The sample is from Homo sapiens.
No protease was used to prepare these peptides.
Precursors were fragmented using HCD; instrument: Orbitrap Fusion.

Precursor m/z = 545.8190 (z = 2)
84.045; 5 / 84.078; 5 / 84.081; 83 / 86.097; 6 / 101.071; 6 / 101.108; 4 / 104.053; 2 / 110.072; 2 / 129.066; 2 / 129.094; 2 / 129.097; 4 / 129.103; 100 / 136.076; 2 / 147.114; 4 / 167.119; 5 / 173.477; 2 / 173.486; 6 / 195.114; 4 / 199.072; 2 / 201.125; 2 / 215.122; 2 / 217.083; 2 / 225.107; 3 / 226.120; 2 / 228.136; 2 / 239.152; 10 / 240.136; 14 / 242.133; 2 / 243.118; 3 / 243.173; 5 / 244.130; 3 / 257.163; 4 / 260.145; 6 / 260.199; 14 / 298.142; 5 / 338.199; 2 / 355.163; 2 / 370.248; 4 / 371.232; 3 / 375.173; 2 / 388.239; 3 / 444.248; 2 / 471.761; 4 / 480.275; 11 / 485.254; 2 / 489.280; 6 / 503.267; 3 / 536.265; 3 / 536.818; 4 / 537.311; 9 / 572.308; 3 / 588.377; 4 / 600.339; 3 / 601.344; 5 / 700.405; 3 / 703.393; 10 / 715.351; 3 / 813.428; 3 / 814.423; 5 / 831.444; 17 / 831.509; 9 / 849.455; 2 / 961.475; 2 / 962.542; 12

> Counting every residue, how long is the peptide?
The peptide has 9 residues.

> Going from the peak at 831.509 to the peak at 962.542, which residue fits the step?
The spacing of 131.033 matches methionine (M), whose residue mass is 131.040.

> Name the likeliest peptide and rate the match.
KMKDTVQKL (secure, 99%)

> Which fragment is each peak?
260.199 -> y2 +KL; 588.377 -> y5 +TVQ; 831.509 -> y7 +KD; 962.542 -> y8 +M; 260.145 -> b2 +KM; 388.239 -> b3 +K; 503.267 -> b4 +D; 703.393 -> b6 +TV; 831.444 -> b7 +Q; 480.275 -> b8 2+ +K; 243.173 -> y2-NH3; 370.248 -> y3-H2O; 371.232 -> y3-NH3; 242.133 -> b2-H2O; 243.118 -> b2-NH3; 485.254 -> b4-H2O; 813.428 -> b7-H2O; 814.423 -> b7-NH3; 471.761 -> b8-NH3 2+; 101.108 -> a1; 536.818 -> parent-H2O 2+; 537.311 -> parent-NH3 2+; 375.173 -> internal MKD; 444.248 -> internal KDTV; 84.045 -> Imm-Q-NH3; 84.081 -> Imm-K-NH3; 86.097 -> Imm-L/I; 101.071 -> Imm-Q; 104.053 -> Imm-M

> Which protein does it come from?
Kinetochore protein Nuf2 (NUF2, Q9BZD4), residues 257 to 265.

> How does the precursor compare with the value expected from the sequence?
m/z calculated: 545.8181. Resulting error: +1.7 ppm.

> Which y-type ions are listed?
y2, y5, y7 and y8.